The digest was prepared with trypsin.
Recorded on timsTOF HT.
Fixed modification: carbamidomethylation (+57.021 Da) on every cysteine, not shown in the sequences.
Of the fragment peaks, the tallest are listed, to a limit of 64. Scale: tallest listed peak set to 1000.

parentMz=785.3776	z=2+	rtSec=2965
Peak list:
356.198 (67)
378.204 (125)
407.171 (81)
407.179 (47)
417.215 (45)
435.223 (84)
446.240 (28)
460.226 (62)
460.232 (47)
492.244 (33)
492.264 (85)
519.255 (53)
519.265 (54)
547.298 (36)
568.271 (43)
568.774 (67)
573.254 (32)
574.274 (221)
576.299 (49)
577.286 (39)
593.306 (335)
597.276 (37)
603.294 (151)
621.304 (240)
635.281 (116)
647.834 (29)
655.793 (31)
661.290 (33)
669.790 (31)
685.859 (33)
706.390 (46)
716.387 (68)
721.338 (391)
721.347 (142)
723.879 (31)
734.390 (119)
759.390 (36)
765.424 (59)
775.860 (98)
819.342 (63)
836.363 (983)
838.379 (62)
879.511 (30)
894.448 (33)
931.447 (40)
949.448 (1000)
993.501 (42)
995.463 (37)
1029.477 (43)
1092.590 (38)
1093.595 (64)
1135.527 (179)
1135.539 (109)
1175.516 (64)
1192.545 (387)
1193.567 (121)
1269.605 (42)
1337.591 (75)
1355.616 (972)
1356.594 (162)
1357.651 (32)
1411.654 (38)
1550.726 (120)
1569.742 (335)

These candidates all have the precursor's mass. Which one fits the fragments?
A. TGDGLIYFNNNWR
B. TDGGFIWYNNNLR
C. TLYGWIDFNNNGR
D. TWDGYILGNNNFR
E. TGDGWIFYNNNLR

Best fit: C
The number of matched b and y ions is 1 for A, 0 for B, 13 for C, 1 for D and 1 for E.

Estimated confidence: very high
Matched peaks: y4 (460.226) | y5 (574.274) | y6 (721.338) | y7 (836.363) | y8 (949.448) | y9 (1135.527) | y9^2 (568.271) | y10 (1192.545) | y11 (1355.616) | b3 (378.204) | b4 (435.223) | b5 (621.304) | b6 (734.390) | y7-NH3 (819.342) | y8-H2O (931.447) | y10-NH3 (1175.516) | y11-H2O (1337.591) | y11-NH3^2 (669.790) | b4-H2O (417.215) | b5-H2O (603.294) | b6-H2O (716.387) | a5 (593.306) | a6 (706.390) | precursor (1569.742) | internal-YGW (407.171)